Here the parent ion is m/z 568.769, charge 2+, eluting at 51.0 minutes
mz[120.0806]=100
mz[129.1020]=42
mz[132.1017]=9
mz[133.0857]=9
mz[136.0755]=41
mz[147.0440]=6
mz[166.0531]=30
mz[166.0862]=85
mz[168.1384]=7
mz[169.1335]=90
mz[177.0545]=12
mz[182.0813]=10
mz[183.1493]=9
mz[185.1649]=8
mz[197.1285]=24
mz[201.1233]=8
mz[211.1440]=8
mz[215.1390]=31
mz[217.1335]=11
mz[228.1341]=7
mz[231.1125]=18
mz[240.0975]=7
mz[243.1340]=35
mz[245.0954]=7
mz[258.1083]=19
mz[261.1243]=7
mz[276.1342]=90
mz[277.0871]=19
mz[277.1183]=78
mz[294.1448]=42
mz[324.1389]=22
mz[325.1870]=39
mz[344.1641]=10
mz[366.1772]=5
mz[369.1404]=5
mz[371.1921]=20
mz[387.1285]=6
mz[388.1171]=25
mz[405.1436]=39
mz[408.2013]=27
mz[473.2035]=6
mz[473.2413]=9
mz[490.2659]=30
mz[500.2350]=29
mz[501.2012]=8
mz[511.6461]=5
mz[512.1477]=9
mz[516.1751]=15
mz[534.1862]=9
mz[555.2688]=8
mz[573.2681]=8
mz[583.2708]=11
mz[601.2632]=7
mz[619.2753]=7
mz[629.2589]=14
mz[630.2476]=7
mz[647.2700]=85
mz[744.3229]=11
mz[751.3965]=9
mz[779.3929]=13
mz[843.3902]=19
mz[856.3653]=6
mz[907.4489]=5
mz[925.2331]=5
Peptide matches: {"LEQEM[Oxidation]PVQF": "almost certain"}
PTMs: oxidation on M5 | Elemental formula: C50H77N11O17S | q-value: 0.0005 | Species: Homo sapiens | Neutral mass: 1135.523 Da | Stretches of unproven order: L1-E2
Marked peaks:
* 166.0862 = y(1)
* 294.1448 = y(2)
* 490.2659 = y(4)
* 243.1340 = b(2)
* 371.1921 = b(3)
* 500.2350 = b(4)
* 647.2700 = b(5)
* 744.3229 = b(6)
* 843.3902 = b(7)
* 276.1342 = y(2)-H2O
* 277.1183 = y(2)-NH3
* 473.2413 = y(4)-NH3
* 583.2708 = b(5)-CH4SO
* 629.2589 = b(5)-H2O
* 630.2476 = b(5)-NH3
* 779.3929 = b(7)-CH4SO
* 907.4489 = b(8)-CH4SO
* 215.1390 = a(2)
* 619.2753 = a(5)
* 169.1335 = PV-CO internal
* 197.1285 = PV internal
* 228.1341 = VQ internal
* 240.0975 = EQ-H2O internal
* 245.0954 = M[Oxidation]P internal
* 258.1083 = EQ internal
* 277.0871 = EM[Oxidation] internal
* 325.1870 = PVQ internal
* 344.1641 = M[Oxidation]PV internal
* 405.1436 = QEM[Oxidation] internal
* 473.2035 = EM[Oxidation]PV internal
* 534.1862 = EQEM[Oxidation] internal
* 120.0806 = imm(F)

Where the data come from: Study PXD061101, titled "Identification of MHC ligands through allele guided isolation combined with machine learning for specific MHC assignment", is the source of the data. In terms of species, the sample is from Homo sapiens. Sample details: strain: LP-1; material: cell line MHC class I immunopeptides; extract: 35% acetonitrile C18 elution. Data were acquired on peptides that had not been treated with a protease. Note that the data were acquired on Q Exactive with HCD fragmentation.